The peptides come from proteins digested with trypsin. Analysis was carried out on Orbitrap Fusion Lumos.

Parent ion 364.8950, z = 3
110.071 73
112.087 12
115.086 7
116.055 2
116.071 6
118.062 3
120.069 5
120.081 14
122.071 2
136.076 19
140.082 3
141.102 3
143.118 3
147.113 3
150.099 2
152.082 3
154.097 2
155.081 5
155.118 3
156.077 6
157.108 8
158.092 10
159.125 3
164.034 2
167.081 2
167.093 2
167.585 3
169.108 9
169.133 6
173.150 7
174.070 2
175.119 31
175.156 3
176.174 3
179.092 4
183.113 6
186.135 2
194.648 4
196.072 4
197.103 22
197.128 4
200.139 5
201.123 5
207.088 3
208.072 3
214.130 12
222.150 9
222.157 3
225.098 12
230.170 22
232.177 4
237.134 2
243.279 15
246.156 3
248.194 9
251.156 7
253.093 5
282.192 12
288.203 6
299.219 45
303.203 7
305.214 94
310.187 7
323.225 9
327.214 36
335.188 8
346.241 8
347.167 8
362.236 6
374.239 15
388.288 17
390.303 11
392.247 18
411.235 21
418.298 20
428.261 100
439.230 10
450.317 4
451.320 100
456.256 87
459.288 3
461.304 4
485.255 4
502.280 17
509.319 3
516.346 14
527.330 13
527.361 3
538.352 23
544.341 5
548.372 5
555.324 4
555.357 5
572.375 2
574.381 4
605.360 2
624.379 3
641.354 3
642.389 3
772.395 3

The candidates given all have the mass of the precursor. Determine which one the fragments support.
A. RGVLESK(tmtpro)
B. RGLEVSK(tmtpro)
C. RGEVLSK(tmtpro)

B = RGLEVSK(tmtpro). Count of matched b and y ions: 4 for A, 6 for B and 4 for C.

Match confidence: 0.98
Identified fragments: 451.32 [y1], 538.35 [y2], 214.13 [b2], 327.21 [b3], 456.26 [b4], 555.32 [b5], 197.10 [b2-NH3], 310.19 [b3-NH3], 439.23 [b4-NH3], 186.14 [a2], 299.22 [a3], 428.26 [a4], 527.33 [a5], 112.09 [imm R-NH3], 305.21 [cleaved tag]